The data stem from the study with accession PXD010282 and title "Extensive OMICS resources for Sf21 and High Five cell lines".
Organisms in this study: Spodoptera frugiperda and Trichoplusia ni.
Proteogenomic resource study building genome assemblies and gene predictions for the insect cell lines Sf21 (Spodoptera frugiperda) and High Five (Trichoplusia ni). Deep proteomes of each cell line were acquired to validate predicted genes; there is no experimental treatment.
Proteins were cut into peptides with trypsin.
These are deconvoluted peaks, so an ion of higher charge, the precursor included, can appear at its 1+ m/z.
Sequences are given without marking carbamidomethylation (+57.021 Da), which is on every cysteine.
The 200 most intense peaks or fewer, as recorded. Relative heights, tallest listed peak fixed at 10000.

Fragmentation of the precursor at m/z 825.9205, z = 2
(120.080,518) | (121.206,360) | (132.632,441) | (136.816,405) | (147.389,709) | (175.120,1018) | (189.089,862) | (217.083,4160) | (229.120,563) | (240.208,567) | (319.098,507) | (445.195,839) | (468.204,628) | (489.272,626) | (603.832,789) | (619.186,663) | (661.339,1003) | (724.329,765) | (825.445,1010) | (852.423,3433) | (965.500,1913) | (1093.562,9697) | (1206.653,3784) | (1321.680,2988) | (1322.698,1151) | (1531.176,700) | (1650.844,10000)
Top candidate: SEIDLGAIKQEYER
Est. probability: 99%
Next best: nothing close
Theoretical neutral mass: 1649.8261 Da | Error: +0.2 ppm | Matched intensity: 83% | Bond coverage: 8 of 13 | Protein: Annexin (LOC113501989, A0A7E5WG74) | Protein positions: 281-294 | Neutral mass: 1649.826 Da | Order taken from the database: S1-E2, G6-A7, Q10-E13
Annotation: 175.120 [y1+], 189.089 [a2+], 217.083 [b2+], 229.120 [internal ID], 445.195 [b4+], 603.832 [y10++], 661.339 [y11++], 724.329 [y5+], 852.423 [y6+], 965.500 [y7+], 1093.562 [y9+], 1206.653 [y10+], 1321.680 [y11+], 1650.844 [prec+]